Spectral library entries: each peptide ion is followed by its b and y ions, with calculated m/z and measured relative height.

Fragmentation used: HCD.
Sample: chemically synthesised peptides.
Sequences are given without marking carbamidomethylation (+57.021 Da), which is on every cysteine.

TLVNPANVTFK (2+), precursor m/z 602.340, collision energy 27
147.113 20 y1
215.139 999 b2
294.181 30 y2
314.207 210 b3
388.719 270 y7²⁺
395.229 70 y3
428.250 90 b4
445.740 80 y8²⁺
494.297 30 y4
495.274 40 y9²⁺
608.340 40 y5
679.377 40 y6
776.430 799 y7
890.473 509 y8
989.541 340 y9

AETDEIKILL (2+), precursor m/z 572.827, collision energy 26
132.102 470 y1
201.087 999 b2
245.186 400 y2
302.135 170 b3
358.270 30 y3
394.195 20 b7²⁺
417.162 80 b4
450.737 100 b8²⁺
472.787 270 y8²⁺
486.365 330 y4
507.279 80 b9²⁺
537.308 30 y9²⁺
546.204 150 b5
599.449 260 y5
659.288 220 b6
728.492 240 y6
787.383 180 b7
843.519 280 y7
900.467 919 b8
944.566 729 y8
1013.551 380 b9
1073.609 10 y9

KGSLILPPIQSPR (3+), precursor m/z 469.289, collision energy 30
175.119 30 y1
186.124 20 b2
272.172 30 y2
273.156 20 b3
306.708 50 b6²⁺
349.203 220 y6²⁺
355.234 150 b7²⁺
359.204 120 y3
386.240 100 b4
397.730 999 y7²⁺
403.760 20 b8²⁺
487.262 509 y4
499.324 460 b5
600.346 190 y5
612.408 989 b6
697.399 859 y6
709.461 80 b7
794.452 400 y7
919.598 30 b9

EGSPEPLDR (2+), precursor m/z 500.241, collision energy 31
175.119 90 y1
187.071 40 b2
250.645 60 y4²⁺
274.103 30 b3
290.146 30 y2
363.693 300 y6²⁺
403.230 20 y3
407.209 40 y7²⁺
500.283 999 y4
629.325 100 y5
726.378 310 y6
813.410 20 y7
870.432 20 y8

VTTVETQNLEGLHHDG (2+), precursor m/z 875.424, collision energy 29
201.123 404 b2
302.171 190 b3
328.125 404 y3
401.239 131 b4
465.184 583 y4
530.282 107 b5
560.263 59 y10²⁺
578.268 107 y5
610.786 95 y11²⁺
635.290 619 y6
675.308 166 y12²⁺
724.842 131 y13²⁺
764.332 357 y7
775.366 321 y14²⁺
825.890 178 y15²⁺
877.416 285 y8
986.515 59 b9
991.459 583 y9
1119.518 274 y10
1220.565 987 y11
1349.608 999 y12
1448.676 226 y13
1549.724 178 y14

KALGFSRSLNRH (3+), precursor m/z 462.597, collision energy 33
156.077 190 y1
200.139 30 b2
313.223 10 b3
426.221 10 y3
435.239 10 y7²⁺
508.773 30 y8²⁺
537.284 300 y9²⁺
539.305 20 y4
593.826 619 y10²⁺
626.337 30 y5
629.344 999 y11²⁺

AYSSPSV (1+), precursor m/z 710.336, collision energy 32
205.118 100 y2
235.108 170 b2
302.171 999 y3
322.140 50 b3
389.203 120 y4
409.172 10 b4
476.235 10 y5